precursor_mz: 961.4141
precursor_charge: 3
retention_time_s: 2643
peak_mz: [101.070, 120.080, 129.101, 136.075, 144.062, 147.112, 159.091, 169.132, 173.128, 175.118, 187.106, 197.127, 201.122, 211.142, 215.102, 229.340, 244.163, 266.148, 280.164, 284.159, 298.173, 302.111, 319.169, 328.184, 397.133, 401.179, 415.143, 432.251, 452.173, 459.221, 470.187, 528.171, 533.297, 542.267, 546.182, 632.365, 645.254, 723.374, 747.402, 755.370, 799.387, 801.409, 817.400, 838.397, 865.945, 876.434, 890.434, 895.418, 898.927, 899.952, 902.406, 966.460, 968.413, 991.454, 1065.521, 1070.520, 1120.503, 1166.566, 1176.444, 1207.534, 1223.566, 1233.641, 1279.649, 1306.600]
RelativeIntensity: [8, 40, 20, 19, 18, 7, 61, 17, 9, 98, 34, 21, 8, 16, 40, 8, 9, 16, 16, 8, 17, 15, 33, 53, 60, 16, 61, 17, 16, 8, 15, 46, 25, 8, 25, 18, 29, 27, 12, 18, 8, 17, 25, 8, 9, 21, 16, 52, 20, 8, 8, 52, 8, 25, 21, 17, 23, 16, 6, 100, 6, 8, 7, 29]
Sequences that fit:
- (-17.03)-QTDSMVETDWVDWVSEDEDVTIGSR, 0.99
PTMs: cyclisation to pyroglutamate on the N-terminus
Chemical formula: C122H180N30O49S
Matched intensity: 54%
Cleavages seen: 14 of 24
From protein: Outer membrane protein assembly factor BamC (bamC, Q9KQ48)
Residues: 129-153
Taxon: Vibrio cholerae
Assigned peaks: 101.07 (immonium Q), 159.09 (immonium W), 173.13 (int VT-CO), 175.12 (y1), 187.11 (int VS), 201.12 (int VT), 215.10 (int VD), 302.11 (int DW), 319.17 (y3), 397.13 (b4-H2O), 401.18 (int DWV), 415.14 (b4), 432.25 (y4), 528.17 (b5-H2O), 533.30 (y5), 546.18 (b5), 632.37 (y6), 645.25 (b6), 876.43 (y8), 991.45 (y9), 1120.50 (y10), 1176.44 (b10), 1207.53 (y11), 1306.60 (y12)

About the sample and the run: Organism(s): Vibrio cholerae O1 biovar El Tor str. N16961. Recorded for this sample: material: cell lysate immunoprecipitate; genotype: wild type with SPA-tagged vcdP over-expression plasmid; treatment: anti-FLAG pull-down; medium: LB; time: mid-log phase. Peptides were produced with trypsin as the protease. MS/MS on Q Exactive Plus, fragmentation by HCD.